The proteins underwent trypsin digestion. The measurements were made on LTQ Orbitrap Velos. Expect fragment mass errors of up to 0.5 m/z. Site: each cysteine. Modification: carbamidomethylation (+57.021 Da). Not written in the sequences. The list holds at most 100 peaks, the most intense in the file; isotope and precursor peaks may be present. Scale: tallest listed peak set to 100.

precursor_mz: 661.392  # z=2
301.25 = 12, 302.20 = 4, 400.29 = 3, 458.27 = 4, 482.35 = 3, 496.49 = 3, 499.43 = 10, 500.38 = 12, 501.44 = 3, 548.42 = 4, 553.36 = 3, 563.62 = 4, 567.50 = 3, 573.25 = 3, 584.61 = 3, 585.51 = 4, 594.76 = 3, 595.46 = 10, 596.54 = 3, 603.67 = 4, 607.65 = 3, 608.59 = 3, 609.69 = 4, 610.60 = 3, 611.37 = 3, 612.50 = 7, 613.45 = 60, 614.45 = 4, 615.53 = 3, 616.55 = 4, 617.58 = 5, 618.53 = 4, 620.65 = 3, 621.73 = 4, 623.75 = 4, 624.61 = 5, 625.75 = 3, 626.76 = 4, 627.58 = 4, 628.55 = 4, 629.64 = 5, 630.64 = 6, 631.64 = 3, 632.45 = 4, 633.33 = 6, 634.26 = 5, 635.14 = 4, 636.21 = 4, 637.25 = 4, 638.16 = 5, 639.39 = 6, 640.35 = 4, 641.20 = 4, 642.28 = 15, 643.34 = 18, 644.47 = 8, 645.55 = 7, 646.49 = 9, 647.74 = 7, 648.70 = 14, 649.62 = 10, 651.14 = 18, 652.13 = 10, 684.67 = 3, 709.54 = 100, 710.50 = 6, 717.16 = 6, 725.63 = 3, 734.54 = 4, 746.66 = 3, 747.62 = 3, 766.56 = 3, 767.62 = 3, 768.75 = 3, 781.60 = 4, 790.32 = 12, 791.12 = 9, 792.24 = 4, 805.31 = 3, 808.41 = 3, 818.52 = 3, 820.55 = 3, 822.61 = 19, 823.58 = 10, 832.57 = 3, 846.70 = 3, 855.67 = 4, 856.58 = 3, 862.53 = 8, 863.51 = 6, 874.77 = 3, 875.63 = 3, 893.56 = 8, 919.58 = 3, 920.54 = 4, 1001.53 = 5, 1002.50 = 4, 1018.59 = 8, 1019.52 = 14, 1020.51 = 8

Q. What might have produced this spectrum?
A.
  TDVLALPLPQVR, 0.99

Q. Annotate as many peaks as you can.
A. y4+ at 499.43; y5+ +L at 612.50; y6+ +P at 709.54; y7+ +L at 822.61; y8+ +A at 893.56; b5+ at 500.38; b6+ +L at 613.45; b9+ +PLP at 920.54; b6-H2O+ or y5-NH3+ at 595.46; b5+ 13C at 501.44; b6+ 13C at 614.45

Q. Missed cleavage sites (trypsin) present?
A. No.